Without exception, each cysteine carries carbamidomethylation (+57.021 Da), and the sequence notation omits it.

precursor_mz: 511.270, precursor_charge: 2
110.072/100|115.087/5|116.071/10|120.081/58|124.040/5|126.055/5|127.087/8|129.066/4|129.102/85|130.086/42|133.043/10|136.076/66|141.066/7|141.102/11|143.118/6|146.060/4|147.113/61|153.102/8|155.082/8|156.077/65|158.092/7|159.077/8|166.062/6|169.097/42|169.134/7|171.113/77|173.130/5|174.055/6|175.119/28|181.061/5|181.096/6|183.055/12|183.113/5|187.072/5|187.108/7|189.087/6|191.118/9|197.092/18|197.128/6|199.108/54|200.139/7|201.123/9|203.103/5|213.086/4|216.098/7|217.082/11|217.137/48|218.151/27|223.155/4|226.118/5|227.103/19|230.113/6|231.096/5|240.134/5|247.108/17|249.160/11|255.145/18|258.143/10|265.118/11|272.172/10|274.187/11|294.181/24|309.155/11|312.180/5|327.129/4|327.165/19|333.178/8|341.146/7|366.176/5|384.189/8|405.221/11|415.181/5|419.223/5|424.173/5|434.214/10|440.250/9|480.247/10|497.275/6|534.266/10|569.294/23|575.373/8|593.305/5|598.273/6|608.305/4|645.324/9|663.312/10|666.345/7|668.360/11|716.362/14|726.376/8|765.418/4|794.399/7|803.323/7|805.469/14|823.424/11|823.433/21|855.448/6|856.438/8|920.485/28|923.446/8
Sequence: TPPTQIEVH (99%)
Modified residues: none | Calculated monoisotopic mass: 1020.5240 Da | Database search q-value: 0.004 | Specificity: one end was not made by the enzyme
Peaks accounted for: 110.072 [Imm-H], 171.113 [a2+], 156.077 [y1+], 199.108 [b2+], 920.485 [y8+], 569.294 [int PTQIE], 823.433 [y7+], 327.165 [int PTQ], 255.145 [y2+], 309.155 [int PTQ-H2O], 668.360 [int PTQIEV], 440.250 [int PTQI], 726.376 [y6+], 384.189 [y3+], 666.345 [int PPTQIE], 497.275 [y4+], 181.096 [b2-H2O+], 366.176 [y3-H2O+], 240.134 [y4-H2O++], 608.305 [y5-NH3+]

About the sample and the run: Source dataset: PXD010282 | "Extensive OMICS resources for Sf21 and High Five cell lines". Organisms in this study: Spodoptera frugiperda and Trichoplusia ni. Sample conditions: strain: Sf21; material: cells; extract: tryptic peptides, high pH reversed-phase prefractionated; method: MaxQuant Andromeda peak list, HCD FTMS. Protein digestion was performed with trypsin. Multiply charged fragments may be listed at their singly charged m/z, since the data were charge-deconvoluted.